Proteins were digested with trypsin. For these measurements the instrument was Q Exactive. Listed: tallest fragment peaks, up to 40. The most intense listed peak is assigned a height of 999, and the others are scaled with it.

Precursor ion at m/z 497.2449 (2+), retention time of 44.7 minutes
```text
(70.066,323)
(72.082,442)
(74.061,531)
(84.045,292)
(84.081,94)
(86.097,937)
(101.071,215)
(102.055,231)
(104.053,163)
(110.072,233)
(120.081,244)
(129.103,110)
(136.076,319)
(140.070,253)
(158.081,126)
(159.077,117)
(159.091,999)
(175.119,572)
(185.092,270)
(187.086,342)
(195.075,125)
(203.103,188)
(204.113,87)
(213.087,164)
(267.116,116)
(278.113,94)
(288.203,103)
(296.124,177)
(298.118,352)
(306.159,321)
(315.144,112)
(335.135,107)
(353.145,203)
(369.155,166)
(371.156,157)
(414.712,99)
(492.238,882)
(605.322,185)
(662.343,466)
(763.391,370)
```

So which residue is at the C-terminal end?
Arginine, symbol R.

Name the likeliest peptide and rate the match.
#1 ETTGLWMR: 0.99

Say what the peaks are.
74.061 = imm. T; 84.045 = imm. E-H2O; 86.097 = imm. L/I; 102.055 = a1; 104.053 = imm. M; 159.077 = internal TG; 159.091 = imm. W; 175.119 = y1; 203.103 = a2; 213.087 = b2-H2O; 306.159 = y2; 371.156 = b4-H2O; 492.238 = y3; 605.322 = y4; 662.343 = y5; 763.391 = y6

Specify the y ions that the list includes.
y1, y2, y3, y4, y5 and y6.

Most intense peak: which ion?
m/z 159.091 is assigned as imm. W, that is, the immonium ion of tryptophan.

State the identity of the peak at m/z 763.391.
The signal at m/z 763.391 is annotated y6: the last 6 residues (TGLWMR), charge 1+.